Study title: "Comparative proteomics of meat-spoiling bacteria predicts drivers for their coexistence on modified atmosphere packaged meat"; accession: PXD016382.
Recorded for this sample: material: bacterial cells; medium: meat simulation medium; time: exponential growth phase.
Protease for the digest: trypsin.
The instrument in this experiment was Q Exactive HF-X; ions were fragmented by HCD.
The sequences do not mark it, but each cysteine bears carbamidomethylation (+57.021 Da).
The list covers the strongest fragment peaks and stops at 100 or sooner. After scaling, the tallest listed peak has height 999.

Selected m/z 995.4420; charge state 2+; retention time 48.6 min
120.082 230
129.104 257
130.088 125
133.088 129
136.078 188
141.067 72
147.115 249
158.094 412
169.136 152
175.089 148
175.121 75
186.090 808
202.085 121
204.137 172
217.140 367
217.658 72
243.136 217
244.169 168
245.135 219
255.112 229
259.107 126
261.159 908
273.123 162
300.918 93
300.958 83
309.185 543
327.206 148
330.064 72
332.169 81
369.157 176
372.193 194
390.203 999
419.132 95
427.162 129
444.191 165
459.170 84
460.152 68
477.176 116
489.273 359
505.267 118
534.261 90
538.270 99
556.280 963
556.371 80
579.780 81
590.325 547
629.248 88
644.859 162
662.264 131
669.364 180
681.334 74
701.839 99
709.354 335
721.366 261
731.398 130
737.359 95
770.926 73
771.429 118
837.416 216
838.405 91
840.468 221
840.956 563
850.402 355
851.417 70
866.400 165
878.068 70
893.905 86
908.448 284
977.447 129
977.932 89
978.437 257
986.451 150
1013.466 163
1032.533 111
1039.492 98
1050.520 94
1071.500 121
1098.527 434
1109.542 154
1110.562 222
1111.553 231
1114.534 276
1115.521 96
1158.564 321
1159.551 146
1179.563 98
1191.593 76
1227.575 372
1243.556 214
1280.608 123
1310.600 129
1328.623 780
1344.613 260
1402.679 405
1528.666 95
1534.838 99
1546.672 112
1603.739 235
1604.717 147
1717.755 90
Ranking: {"NASNGW[Dioxidation]TETFEMTVEGGK": 0.90}
Molecular formula: C83H124N22O33S; Precursor error: +13.7 ppm; Intensity explained: 43%; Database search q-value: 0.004; From protein: Extracellular electron transfer flavoprotein PplA (pplA, A0AAW9K6Z1); Protein positions: 198-215
Matched peaks:
ion	m/z
y1	147.115
y2	204.137
y3	261.159
y4	390.203
y5	489.273
y6	590.325
y7	721.366
y8	850.402
y10	1098.527
y11	1227.575
y12	1328.623
y15	1717.755
b2	186.090
b3	273.123
b5	444.191
b6	662.264
y1-H2O	129.104
y1-NH3	130.088
y4-H2O	372.193
y12-H2O	1310.600
b3-H2O	255.112
b4-H2O	369.157
b5-NH3	427.162
a2	158.094
int(SN)	202.085
int(SNG)	259.107
int(MTV)	332.169
int(SNGW[Dioxidation])	477.176
F immonium	120.082